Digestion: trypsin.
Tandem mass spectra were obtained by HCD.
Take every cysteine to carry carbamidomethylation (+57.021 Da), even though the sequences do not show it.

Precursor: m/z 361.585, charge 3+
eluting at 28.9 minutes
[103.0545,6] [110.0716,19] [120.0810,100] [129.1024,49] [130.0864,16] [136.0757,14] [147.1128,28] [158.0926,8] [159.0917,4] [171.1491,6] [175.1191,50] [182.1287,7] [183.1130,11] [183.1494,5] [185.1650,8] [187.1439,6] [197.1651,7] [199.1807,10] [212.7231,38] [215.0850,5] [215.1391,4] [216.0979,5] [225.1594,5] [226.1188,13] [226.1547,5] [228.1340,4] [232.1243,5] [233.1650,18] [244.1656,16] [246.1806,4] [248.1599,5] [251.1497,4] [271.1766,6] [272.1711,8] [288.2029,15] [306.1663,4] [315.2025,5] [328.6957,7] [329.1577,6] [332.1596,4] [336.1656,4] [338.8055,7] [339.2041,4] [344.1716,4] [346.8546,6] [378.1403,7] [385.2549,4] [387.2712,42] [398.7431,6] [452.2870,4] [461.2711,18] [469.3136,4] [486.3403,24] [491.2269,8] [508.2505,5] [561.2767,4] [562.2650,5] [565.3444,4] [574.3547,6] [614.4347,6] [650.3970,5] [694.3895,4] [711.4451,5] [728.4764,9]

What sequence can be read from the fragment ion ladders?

Precursor m/z 361.585, charge 3+, neutral mass 1081.733 Da.

y series, C-terminal residue first, counted from water plus a proton (19.018):
y1 175.1191: +156.1013 = R
y2 288.2029: +113.0838 = L/I
y3 387.2712: +99.0683 = V
y4 486.3403: +99.0691 = V
y5 614.4347: +128.0944 = K
y6 728.4764: +114.0417 = N
The whole peptide (MH+) lies 354.26 above the last y ion, matching a gap, left open

The steps fix (354.26 Da)NKVVLR, where a mass stands for residues that they leave open. L is written for L/I.

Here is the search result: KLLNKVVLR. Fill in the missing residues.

354.26 Da is KLL, whose residues add up to 354.263.
Peptide mass: 1081.734 Da (calculated).

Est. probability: 0.99
Fragment assignments:
158.09  y1-NH3
175.12  y1
225.16  b2-NH3
226.15  b4-H2O++
271.18  y2-NH3
288.20  y2
387.27  y3
452.29  b4-NH3
469.31  b4
486.34  y4
614.43  y5
711.45  y6-NH3
728.48  y6